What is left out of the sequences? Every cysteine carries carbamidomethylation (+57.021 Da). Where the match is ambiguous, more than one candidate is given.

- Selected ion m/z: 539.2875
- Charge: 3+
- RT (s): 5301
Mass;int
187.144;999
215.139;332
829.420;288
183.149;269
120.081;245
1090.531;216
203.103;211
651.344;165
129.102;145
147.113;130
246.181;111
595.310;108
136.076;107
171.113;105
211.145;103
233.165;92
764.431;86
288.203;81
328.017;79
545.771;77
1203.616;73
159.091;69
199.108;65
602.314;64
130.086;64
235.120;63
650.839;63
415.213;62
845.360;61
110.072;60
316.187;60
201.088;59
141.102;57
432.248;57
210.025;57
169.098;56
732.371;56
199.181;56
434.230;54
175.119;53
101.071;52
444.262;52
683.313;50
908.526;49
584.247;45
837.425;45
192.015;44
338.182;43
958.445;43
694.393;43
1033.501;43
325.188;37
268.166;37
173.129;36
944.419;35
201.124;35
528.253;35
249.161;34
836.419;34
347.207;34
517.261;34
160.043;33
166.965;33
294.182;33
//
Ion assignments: {"y(1) +K": 147.113, "y(2) +V": 246.181, "y(4) +GE": 432.248, "y(5) +Y": 595.310, "y(6) +H": 732.371, "y(7) +P": 829.420, "y(7)²⁺": 415.213, "y(9) +GF": 1033.501, "y(9)²⁺": 517.261, "y(10) +G": 1090.531, "y(10)²⁺": 545.771, "y(11) +L": 1203.616, "y(11)²⁺": 602.314, "y(12)²⁺ +P": 650.839, "y(12)³⁺": 434.230, "b(2) +TI": 215.139, "b(3) +T": 316.187, "y(1)-H2O": 129.102, "y(1)-NH3": 130.086, "a(2)": 187.144, "int(LG)": 171.113, "int(PL-CO)": 183.149, "int(TP)": 199.108, "int(PL)": 211.145, "int(PH)": 235.120, "int(PLG)": 268.166, "int(PLGG)": 325.188, "int(PHYGE)": 584.247, "int(PHYGEV)": 683.313, "immonium H": 110.072, "immonium F": 120.081, "immonium Y": 136.076}
Best hit: TITPLGGFPHYGEVK
Chance of being right: 99%
Elemental formula: C76H114N18O21 | Monoisotopic mass: 1614.8406 Da | Precursor error: +0.0 ppm | Cleavages seen: 11 of 14 | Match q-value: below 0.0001 | Protein: Ribosomal protein L3 (DPMN_024036, A0A9D4LP06) | Measured neutral mass: 1614.841 Da | Order not shown by the fragments: T1-I2, G7-F8, G12-E13

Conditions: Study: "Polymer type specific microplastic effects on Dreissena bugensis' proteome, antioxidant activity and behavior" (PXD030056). Taxonomy: Dreissena rostriformis bugensis. Sample conditions: material: digestive gland. Peptides were generated by digestion with trypsin. MS instrument: Q Exactive HF-X.